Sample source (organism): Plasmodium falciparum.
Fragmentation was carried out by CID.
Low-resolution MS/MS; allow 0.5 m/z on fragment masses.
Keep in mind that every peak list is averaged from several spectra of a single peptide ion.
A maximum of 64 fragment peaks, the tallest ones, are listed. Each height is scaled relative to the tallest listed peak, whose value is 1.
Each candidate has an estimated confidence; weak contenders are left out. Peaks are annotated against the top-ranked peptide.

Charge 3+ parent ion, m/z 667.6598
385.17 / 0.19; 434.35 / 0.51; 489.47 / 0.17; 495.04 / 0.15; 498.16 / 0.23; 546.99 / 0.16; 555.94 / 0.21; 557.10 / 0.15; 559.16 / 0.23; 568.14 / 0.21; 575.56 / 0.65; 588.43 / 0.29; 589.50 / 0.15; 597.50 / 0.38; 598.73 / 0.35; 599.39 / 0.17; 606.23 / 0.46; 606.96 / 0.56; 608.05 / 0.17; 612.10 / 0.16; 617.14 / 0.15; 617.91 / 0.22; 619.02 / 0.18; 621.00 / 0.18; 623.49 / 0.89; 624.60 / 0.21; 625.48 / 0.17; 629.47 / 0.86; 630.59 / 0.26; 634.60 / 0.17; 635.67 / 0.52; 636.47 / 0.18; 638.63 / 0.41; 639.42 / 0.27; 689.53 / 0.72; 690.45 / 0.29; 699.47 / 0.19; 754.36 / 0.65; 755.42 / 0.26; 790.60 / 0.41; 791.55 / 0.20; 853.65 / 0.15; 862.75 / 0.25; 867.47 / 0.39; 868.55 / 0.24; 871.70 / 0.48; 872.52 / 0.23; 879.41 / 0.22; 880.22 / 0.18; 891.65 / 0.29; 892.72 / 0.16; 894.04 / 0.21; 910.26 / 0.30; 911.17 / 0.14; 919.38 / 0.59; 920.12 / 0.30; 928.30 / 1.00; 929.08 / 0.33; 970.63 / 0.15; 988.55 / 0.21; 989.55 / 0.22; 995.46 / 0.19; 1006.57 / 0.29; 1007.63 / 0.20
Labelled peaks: 588.43 (y5) | 689.53 (y6) | 790.60 (y7) | 891.65 (y8) | 1006.57 (y9) | 568.14 (y10^2+) | 754.36 (b7) | 867.47 (b8) | 434.35 (b8^2+) | 995.46 (b9) | 555.94 (b10^2+) | 606.23 (b11^2+) | 871.70 (b16^2+) | 928.30 (b17^2+) | 489.47 (b9-H2O^2+) | 546.99 (b10-H2O^2+) | 597.50 (b11-H2O^2+) | 589.50 (y5 M+1) | 690.45 (y6 M+1) | 755.42 (b7 M+1) | 791.55 (y7 M+1) | 868.55 (b8 M+1) | 892.72 (y8 M+1) | 1007.63 (y9 M+1)
Best hit: RAS(+79.97)GTSNLQDTTTTNLIK
Assignment confidence: 40%
Other contenders: RASGT(+79.97)SNLQDTTTTNLIK (confidence 30%); RASGTS(+79.97)NLQDTTTTNLIK (confidence 25%)
Localization is not certain.